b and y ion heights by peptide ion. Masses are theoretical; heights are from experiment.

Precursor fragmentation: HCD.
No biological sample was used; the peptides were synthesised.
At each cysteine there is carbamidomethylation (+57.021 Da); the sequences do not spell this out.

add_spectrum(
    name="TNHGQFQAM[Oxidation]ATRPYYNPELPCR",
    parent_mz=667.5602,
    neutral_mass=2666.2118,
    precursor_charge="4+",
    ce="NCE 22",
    Mz=np.array([386.195,407.186,432.202,442.704,516.222,545.286,595.280,632.953,661.645,674.329,680.315,708.318,771.382,783.380,810.373,813.364,818.899,884.401,891.904,892.416,927.935,948.926,1061.974]),
    intensity=np.array([84.6,15.4,61.5,7.7,15.4,38.5,7.7,38.5,46.1,15.4,15.4,7.7,38.5,7.7,23.1,7.7,15.4,7.7,38.5,46.1,23.1,100.0,15.4]),
    label=["y6 2+","b7 2+","y3","b8 2+","b9 2+","y4","y14 3+","b16 3+","y16 3+","y5","b12 2+","b18 3+","y6","y12 2+","b14 2+","b7","y13 2+","b8","b15 2+","y14 2+","y15 2+","b16 2+","b18 2+"]
)

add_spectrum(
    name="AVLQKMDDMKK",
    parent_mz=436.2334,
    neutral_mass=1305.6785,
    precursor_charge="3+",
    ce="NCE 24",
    Mz=np.array([147.113,171.113,406.248,448.222,512.252,521.275,568.794,618.328,636.302,767.343,895.438,901.445]),
    intensity=np.array([7.0,15.0,3.0,4.0,9.0,3.0,100.0,10.0,3.0,6.0,10.0,1.0]),
    label=["y1","b2","y3","y7 2+","y8 2+","y4","y9 2+","y10 2+","y5","y6","y7","b8"]
)

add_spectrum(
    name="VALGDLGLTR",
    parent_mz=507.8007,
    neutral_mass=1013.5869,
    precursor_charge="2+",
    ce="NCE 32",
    Mz=np.array([171.113,175.119,276.167,284.197,341.218,389.251,422.748,446.272,456.245,559.356,569.329,674.383,731.405,844.489,915.526]),
    intensity=np.array([53.0,4.0,3.0,4.0,1.0,4.0,6.0,32.0,3.0,45.0,1.0,22.0,100.0,82.0,31.0]),
    label=["b2","y1","y2","b3","b4","y3","y8 2+","y4","b5","y5","b6","y6","y7","y8","y9"]
)

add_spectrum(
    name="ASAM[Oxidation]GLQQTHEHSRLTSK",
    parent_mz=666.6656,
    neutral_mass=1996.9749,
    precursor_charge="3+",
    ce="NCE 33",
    Mz=np.array([147.113,159.076,230.114,234.145,335.193,377.149,414.738,547.789,598.313,662.342,691.410,726.371,782.913,811.424,828.469,884.942,920.460,957.511,963.976,1094.570,1195.618,1323.676]),
    intensity=np.array([2.0,11.0,5.0,2.0,1.0,4.0,3.0,4.0,7.0,12.0,6.0,20.0,12.0,100.0,9.0,27.0,14.0,6.0,3.0,5.0,2.0,2.0]),
    label=["y1","b2","b3","y2","y3","b4","y7 2+","y9 2+","y10 2+","y11 2+","y6","y12 2+","y13 2+","y14 2+","y7","y15 2+","y16 2+","y8","y17 2+","y9","y10","y11"]
)

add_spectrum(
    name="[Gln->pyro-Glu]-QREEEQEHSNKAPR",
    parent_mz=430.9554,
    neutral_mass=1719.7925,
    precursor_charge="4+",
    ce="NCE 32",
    Mz=np.array([136.589,172.108,175.119,236.156,268.140,270.484,272.172,336.693,343.209,397.183,405.222,460.204,469.744,471.304,483.883,526.226,533.773,568.734,585.347,598.294,625.755,655.268,672.379,689.803,783.327,809.438,912.369,1049.428]),
    intensity=np.array([5.0,8.0,23.0,1.0,13.0,2.0,100.0,4.0,31.0,14.0,23.0,4.0,10.0,5.0,12.0,33.0,5.0,4.0,6.0,2.0,11.0,20.0,8.0,7.0,8.0,1.0,8.0,2.0]),
    label=["y2 2+","y3 2+","y1","y4 2+","b2","y7 3+","y2","y6 2+","y3","b3","y7 2+","b11 3+","y8 2+","y4","b12 3+","b4","y9 2+","b9 2+","y5","y10 2+","b10 2+","b5","y6","b11 2+","b6","y7","b7","b8"]
)

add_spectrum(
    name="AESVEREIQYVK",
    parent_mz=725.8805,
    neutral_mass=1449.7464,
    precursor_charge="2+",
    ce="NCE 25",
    Mz=np.array([147.113,201.087,246.181,409.245,457.733,521.762,537.303,603.293,625.841,650.387,652.828,672.331,779.430,801.374,914.458,935.531,1042.516,1205.580,1250.674,1304.648]),
    intensity=np.array([79.0,11.0,61.0,46.0,6.0,68.0,21.0,74.0,100.0,8.0,21.0,5.0,5.0,18.0,31.0,9.0,94.0,96.0,6.0,83.0]),
    label=["y1","b2","y2","y3","b8 2+","b9 2+","y4","b10 2+","y10 2+","y5","b11 2+","b6","y6","b7","b8","y7","b9","b10","y10","b11"]
)

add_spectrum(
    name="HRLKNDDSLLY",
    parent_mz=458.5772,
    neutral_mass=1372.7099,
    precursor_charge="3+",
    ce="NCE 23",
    Mz=np.array([182.081,294.167,295.165,440.225,483.741,484.240,540.283,540.782,596.825]),
    intensity=np.array([46.0,2.0,7.0,1.0,5.0,2.0,85.0,40.0,100.0]),
    label=["y1","b2","y2","b7 2+","b8 2+","y8 2+","b9 2+","y9 2+","b10 2+"]
)